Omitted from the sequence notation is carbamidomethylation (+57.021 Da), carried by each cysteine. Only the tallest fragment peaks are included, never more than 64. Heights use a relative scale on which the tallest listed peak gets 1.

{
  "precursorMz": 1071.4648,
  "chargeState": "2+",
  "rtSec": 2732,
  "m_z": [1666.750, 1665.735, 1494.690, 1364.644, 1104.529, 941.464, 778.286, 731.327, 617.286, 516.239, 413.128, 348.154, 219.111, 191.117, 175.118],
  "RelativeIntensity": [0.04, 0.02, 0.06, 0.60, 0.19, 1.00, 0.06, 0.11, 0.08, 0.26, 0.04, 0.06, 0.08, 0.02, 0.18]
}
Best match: FAEEGDEPYYPINTPEDR, 0.99
Elemental formula: C95H132N22O35
Monoisotopic mass: 2140.9225 Da
Precursor error: -3.5 ppm
Intensity explained: 97%
Bonds covered: 10 of 17
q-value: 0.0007
Observed mass: 2140.915 Da
Residues the ladder does not order: F1-A2, G5-E7, P8-Y9, P11-I12, P15-D17
Labelled peaks:
- y_8, 941.464
- y_11, 1364.644
- y_4, 516.239
- y_9, 1104.529
- y_1, 175.118
- y_6, 731.327
- y_5, 617.286
- b_2, 219.111
- b_3, 348.154
- b_7, 778.286
- y_14 13C, 1666.750
- a_2, 191.117
- y_14, 1665.735

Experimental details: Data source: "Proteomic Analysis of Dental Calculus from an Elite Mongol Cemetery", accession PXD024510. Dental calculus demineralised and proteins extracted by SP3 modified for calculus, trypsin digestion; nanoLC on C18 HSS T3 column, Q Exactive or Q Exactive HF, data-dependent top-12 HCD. Experimental condition: organism: Homo sapiens; material: dental calculus (archaeological); extract: SP3 protein extraction, trypsin digest. Peptides were produced with trypsin as the protease.